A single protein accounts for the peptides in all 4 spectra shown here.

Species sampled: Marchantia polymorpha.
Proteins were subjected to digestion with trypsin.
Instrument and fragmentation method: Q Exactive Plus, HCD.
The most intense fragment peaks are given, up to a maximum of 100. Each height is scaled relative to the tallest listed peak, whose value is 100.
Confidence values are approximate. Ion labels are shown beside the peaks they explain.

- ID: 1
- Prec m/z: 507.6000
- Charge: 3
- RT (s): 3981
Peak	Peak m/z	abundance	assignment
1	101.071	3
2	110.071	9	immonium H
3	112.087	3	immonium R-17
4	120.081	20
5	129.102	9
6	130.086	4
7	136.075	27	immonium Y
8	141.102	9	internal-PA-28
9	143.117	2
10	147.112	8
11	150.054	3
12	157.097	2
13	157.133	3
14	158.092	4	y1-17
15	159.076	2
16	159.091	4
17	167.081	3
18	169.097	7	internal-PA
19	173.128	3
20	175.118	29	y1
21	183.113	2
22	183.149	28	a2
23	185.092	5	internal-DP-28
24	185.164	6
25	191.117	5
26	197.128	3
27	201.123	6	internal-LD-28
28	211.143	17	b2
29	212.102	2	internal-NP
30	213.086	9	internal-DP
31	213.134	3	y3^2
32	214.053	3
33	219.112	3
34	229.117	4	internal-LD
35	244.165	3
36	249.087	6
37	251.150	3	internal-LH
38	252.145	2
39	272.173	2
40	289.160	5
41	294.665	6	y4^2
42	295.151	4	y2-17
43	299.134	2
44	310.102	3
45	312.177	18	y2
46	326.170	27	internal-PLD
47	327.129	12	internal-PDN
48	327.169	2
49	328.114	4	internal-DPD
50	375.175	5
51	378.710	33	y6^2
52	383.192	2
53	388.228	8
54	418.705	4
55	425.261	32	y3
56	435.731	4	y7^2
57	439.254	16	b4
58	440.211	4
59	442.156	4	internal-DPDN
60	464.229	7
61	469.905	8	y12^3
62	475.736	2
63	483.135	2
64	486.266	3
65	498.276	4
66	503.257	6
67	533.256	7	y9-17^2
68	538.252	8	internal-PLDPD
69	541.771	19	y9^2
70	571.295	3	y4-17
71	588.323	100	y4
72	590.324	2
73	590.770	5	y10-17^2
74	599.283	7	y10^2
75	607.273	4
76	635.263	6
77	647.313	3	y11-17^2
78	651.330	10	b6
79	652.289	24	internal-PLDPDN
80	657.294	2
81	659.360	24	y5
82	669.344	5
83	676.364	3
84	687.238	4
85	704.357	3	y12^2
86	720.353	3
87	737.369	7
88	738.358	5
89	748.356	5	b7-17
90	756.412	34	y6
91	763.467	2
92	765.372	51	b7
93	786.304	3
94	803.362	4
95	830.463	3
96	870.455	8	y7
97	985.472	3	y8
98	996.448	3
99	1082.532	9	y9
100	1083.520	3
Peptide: LPLDPDNPAYLHR, probability 99%

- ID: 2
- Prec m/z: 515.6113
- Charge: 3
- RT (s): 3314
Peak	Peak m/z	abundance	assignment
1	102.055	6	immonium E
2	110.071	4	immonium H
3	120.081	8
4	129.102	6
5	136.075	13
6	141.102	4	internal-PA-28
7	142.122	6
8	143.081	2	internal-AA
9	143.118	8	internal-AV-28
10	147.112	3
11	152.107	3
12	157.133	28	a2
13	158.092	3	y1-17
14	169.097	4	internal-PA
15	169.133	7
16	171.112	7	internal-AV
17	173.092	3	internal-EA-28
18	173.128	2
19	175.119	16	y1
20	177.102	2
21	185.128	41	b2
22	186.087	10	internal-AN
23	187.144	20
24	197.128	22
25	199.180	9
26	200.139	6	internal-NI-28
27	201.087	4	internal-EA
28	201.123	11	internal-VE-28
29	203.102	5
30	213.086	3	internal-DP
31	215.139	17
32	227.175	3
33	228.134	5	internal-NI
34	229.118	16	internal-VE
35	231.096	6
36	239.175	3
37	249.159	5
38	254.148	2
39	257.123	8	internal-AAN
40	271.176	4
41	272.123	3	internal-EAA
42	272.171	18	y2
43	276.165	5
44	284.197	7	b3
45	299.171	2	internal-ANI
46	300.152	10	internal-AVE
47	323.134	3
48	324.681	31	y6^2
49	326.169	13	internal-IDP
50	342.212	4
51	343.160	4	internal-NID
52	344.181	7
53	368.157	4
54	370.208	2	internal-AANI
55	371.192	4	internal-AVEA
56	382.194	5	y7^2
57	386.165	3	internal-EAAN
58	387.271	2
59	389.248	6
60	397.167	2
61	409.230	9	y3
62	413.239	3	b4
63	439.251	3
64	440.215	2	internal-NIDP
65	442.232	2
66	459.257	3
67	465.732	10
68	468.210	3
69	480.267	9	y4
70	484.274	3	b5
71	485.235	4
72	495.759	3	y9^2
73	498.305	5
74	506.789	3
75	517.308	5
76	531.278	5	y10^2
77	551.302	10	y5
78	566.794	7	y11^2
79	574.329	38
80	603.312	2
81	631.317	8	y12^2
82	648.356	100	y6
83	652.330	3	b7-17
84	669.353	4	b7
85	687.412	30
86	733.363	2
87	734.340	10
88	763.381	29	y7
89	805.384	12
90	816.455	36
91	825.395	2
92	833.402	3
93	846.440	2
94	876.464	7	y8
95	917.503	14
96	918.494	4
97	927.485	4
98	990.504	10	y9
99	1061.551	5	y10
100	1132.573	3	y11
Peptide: LAVEAANIDPAAHPR, probability 99%

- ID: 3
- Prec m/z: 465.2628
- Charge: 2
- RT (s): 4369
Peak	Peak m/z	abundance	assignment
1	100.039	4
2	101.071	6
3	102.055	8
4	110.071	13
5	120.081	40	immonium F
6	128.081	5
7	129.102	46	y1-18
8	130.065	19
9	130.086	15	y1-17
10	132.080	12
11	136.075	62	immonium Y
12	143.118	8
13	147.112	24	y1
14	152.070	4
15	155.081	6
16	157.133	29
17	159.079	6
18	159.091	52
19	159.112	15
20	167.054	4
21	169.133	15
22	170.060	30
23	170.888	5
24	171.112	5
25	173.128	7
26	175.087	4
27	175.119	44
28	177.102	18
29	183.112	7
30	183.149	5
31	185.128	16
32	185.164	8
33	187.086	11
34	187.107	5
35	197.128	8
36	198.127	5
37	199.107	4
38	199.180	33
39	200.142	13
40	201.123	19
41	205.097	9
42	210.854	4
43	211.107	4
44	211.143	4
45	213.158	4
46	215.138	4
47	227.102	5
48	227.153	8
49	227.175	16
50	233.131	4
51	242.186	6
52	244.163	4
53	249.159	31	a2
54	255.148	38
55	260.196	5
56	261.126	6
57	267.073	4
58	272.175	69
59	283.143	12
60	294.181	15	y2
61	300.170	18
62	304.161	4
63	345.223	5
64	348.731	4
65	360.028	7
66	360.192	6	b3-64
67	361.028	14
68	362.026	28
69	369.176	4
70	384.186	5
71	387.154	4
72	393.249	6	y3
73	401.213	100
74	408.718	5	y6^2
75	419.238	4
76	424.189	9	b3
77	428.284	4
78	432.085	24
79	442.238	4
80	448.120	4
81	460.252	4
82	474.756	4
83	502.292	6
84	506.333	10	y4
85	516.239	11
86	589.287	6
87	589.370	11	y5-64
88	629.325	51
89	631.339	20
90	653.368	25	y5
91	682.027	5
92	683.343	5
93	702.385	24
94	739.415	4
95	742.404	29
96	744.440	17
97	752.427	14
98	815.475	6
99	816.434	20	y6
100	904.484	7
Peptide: LYM[+15.9949]IVFK, probability 99%

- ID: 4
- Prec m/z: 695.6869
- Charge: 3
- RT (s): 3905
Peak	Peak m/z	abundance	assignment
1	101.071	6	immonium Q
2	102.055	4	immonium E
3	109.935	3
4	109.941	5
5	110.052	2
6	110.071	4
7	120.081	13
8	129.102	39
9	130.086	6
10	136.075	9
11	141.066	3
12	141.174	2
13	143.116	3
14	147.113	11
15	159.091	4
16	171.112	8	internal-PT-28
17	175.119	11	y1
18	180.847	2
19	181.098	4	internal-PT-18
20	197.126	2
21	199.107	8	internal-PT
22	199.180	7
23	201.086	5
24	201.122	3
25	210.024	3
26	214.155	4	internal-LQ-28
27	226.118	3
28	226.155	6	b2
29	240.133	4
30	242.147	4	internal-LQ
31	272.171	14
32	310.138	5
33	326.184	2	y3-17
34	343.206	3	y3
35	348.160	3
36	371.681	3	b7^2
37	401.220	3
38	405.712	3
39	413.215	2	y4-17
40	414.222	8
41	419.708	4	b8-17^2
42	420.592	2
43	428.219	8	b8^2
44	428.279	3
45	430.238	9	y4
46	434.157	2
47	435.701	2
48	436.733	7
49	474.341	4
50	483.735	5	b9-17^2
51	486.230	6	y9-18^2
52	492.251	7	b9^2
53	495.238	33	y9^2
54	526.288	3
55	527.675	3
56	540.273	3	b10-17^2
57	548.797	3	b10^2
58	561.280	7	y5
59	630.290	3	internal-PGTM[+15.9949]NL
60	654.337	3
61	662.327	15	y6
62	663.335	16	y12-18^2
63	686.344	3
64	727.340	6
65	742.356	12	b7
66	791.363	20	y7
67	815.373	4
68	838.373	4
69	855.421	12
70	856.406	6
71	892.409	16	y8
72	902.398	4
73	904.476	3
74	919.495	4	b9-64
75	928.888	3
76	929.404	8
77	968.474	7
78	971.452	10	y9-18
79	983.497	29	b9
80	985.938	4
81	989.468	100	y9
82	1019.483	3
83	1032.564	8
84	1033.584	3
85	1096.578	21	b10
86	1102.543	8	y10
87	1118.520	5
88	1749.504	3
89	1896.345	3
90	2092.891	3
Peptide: KPPGTM[+15.9949]NLQIPTETMSPAR, probability 98%

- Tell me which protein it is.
  SH3 domain-containing protein (AXG93_909s1190, A0A176VEG8).

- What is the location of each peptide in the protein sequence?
  KPPGTMNLQIPTETMSPAR (40-58), LAVEAANIDPAAHPR (192-206), LYMIVFK (228-234), LPLDPDNPAYLHR (278-290).

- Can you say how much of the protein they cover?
  4% of the protein: 54 of 1214 residues.